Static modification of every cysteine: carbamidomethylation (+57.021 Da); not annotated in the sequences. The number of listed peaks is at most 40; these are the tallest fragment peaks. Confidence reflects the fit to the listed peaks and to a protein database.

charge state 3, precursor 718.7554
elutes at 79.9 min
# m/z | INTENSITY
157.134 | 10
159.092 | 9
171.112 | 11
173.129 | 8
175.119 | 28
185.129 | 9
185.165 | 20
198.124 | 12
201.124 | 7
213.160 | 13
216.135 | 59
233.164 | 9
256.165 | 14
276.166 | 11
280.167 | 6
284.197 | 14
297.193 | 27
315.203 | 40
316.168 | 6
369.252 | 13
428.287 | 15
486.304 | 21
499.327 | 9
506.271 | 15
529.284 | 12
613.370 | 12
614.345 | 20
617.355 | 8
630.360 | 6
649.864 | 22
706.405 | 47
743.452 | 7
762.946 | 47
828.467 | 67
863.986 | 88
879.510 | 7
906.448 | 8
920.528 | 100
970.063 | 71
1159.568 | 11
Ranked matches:
1) SKVLAMILAGGAGTRLEPLTR (99%)
Precursor error: +4.1 ppm
Backbone bonds with an ion: 11 of 20
Source protein: Glucose-1-phosphate adenylyltransferase (glgC, Q1DC47)
Protein's organism: Myxococcus xanthus
Annotated peaks: 175.12 [y1+] | 276.17 [y2+] | 486.30 [y4+] | 614.35 [y12++] | 649.86 [y13++] | 706.41 [y14++] | 762.95 [y15++] | 828.47 [y16++] | 863.99 [y17++] | 920.53 [y18++] | 970.06 [y19++] | 216.14 [b2+] | 315.20 [b3+] | 428.29 [b4+] | 499.33 [b5+] | 630.36 [b6+] | 743.45 [b7+] | 198.12 [b2-H2O+] | 297.19 [b3-H2O+] | 157.13 [int LA-CO] | 185.13 [int LA] | 185.17 [int VL-CO] | 213.16 [int VL] | 284.20 [int VLA] | 316.17 [int LAM]

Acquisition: The analysed material came from Myxococcus xanthus DK 1622. Sample details: strain: DK1622 derivative. The peptides come from proteins digested with trypsin. Acquisition was done on Q Exactive.